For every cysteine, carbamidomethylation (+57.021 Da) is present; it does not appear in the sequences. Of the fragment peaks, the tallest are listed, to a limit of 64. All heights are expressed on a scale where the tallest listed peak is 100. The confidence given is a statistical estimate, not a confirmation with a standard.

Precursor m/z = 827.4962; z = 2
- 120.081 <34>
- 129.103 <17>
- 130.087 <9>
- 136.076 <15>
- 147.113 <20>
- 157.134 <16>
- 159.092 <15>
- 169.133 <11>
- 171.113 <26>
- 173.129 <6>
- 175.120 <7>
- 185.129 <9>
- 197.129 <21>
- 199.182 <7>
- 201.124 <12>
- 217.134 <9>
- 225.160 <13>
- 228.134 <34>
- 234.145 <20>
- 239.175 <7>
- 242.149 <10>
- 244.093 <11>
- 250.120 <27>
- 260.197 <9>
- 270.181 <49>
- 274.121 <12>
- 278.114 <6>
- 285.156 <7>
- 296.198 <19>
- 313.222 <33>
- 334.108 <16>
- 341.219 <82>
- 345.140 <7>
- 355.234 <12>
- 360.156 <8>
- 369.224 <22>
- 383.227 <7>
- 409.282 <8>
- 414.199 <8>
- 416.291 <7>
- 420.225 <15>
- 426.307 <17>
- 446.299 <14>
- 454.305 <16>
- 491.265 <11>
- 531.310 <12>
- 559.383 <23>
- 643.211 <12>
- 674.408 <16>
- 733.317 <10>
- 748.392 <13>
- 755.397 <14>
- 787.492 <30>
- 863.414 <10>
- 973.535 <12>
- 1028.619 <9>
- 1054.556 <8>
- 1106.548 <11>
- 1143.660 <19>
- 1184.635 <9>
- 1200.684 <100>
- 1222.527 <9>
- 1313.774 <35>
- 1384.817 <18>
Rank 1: IGVAIGDQILDLSVIK, 0.99
Elemental formula: C75H132N18O23
Theoretical neutral mass: 1652.9713 Da
Precursor error: +4.0 ppm
Intensity explained: 59%
Bond coverage: 11 of 15
Residues the ladder does not order: I1-G2, D7-I9, S13-V14
Fragment assignments: 129.10 -> y1-H2O | 130.09 -> y1-NH3 | 147.11 -> y1 | 157.13 -> AI-CO internal | 171.11 -> b2 | 173.13 -> LS-CO internal | 185.13 -> AI internal | 201.12 -> LS internal | 228.13 -> GVA internal | 242.15 -> QI internal | 244.09 -> DQ internal | 260.20 -> y2 | 270.18 -> b3 | 313.22 -> a4 | 341.22 -> b4 | 355.23 -> QIL internal | 414.20 -> IGDQ internal | 426.31 -> a5 | 446.30 -> y4 | 454.31 -> b5 | 559.38 -> y5 | 674.41 -> y6 | 787.49 -> y7 | 1143.66 -> y10 | 1200.68 -> y11 | 1313.77 -> y12 | 1384.82 -> y13

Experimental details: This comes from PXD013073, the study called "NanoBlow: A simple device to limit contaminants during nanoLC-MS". The biological source of the sample is Mus musculus. Whole mouse brain lysed in SDC, reduced/alkylated, trypsin digested, HLB-SPE cleanup; Easy-nLC 1000 with 7 cm C18-AQ column, 12 or 120 min gradients, Q Exactive positive mode, top-15 DDA HCD. Sample conditions: material: brain tryptic digest; dose: 100 ng peptide injected. The protease used was trypsin. Mass spectrometer Q Exactive, fragmentation HCD.